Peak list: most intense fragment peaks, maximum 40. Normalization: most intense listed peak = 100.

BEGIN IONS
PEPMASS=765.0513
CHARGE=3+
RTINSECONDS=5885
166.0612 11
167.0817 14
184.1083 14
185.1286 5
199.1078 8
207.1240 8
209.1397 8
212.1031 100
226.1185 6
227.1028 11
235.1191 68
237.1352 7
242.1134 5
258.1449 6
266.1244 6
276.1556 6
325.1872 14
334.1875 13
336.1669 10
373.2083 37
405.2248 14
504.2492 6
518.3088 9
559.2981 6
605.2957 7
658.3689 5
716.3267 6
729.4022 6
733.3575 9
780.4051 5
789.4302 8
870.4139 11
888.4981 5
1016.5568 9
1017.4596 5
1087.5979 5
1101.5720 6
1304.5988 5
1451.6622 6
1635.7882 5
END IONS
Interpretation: PNIPHVAIFDTAFHQTMPEK (99%)
Modified residues: none
Molecular formula: C105H157N27O29S
Theoretical neutral mass: 2292.1361 Da
Cleavages seen: 13 of 19
Source protein: Acetate kinase (ackA, Q931P6)
Taxon: Staphylococcus aureus
Order not shown by the fragments: P1-N2, P4-H5, D10-F13, E19-K20
Identified fragments: 184.11 is a2, 185.13 is internal AI, 199.11 is internal PE-CO, 207.12 is internal PH-CO, 209.14 is internal HV-CO, 212.10 is b2, 227.10 is internal PE, 235.12 is internal PH, 237.14 is internal HV, 258.14 is y2-H2O, 266.12 is internal HQ, 276.16 is y2, 325.19 is b3, 334.19 is internal PHV, 373.21 is y3, 405.22 is internal PHVA, 504.25 is y4, 518.31 is internal PHVAI, 559.30 is b5, 605.30 is y5, 658.37 is b6, 716.33 is y6-NH3, 729.40 is b7, 733.36 is y6, 870.41 is y7, 1304.60 is y11, 1451.66 is y12, 1635.79 is y14

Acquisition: Derived from Staphylococcus aureus. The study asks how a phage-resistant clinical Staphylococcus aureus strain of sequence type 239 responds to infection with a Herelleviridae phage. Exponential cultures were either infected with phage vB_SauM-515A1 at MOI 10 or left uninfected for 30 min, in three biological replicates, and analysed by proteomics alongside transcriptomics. The sample: strain: SA191REV (sequence type 239); material: cells; medium: LB. Cleavage enzyme: trypsin. Instrument | Q Exactive HF.